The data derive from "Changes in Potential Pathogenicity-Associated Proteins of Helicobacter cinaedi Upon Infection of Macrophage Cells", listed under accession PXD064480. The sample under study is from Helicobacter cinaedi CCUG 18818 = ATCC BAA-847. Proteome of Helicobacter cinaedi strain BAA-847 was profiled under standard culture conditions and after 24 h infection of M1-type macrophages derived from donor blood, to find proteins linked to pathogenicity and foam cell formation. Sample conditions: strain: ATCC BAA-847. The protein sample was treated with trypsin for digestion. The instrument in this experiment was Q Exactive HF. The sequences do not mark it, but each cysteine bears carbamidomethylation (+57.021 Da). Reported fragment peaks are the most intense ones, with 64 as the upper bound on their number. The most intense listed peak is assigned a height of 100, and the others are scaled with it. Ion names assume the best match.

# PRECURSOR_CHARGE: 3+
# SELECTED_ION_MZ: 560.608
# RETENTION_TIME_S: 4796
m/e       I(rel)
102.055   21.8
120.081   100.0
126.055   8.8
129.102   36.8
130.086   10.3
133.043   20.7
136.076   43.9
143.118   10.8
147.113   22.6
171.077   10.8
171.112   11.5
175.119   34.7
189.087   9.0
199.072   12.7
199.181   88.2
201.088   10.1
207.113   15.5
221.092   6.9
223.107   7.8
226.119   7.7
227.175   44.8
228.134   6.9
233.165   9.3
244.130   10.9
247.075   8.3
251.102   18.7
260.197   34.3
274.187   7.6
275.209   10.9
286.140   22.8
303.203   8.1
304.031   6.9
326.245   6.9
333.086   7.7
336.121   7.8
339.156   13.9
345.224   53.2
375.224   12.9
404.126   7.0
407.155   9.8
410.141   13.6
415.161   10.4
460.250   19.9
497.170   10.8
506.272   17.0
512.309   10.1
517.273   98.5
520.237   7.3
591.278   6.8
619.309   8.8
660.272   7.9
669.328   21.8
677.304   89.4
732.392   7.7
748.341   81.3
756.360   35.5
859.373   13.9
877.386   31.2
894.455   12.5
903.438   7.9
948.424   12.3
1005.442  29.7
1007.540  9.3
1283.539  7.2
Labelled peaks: 175.119 -> y1, 274.187 -> y2, 345.224 -> y3, 460.250 -> y4, 517.273 -> y5, 677.304 -> y6, 339.156 -> y6^2+, 748.341 -> y7, 877.386 -> y8, 948.424 -> y9, 1005.442 -> y10, 1283.539 -> y12, 227.175 -> b2, 326.245 -> b3, 512.309 -> b5, 732.392 -> b7, 660.272 -> y6-NH3, 859.373 -> y8-H2O, 199.181 -> a2, 143.118 -> int(VA-CO), 171.112 -> int(VA), 201.088 -> int(AE), 221.092 -> int(YG), 286.140 -> int(VAD), 333.086 -> int(CGD), 336.121 -> int(DYG), 404.126 -> int(ACGD), 407.155 -> int(ADYG), 102.055 -> immonium E, 133.043 -> immonium C(cam), 136.076 -> immonium Y
Matches:
1) LIVADYGAEACGDAVR | 0.99
Modifications: only the fixed ones; Bonds covered: 14 of 15; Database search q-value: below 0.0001; Source protein: Nitrogen fixation protein NifU (HCBAA847_0472, A0AAI8MLA6); Protein positions: 44-59; Precursor neutral mass: 1678.802 Da; Order taken from the database: none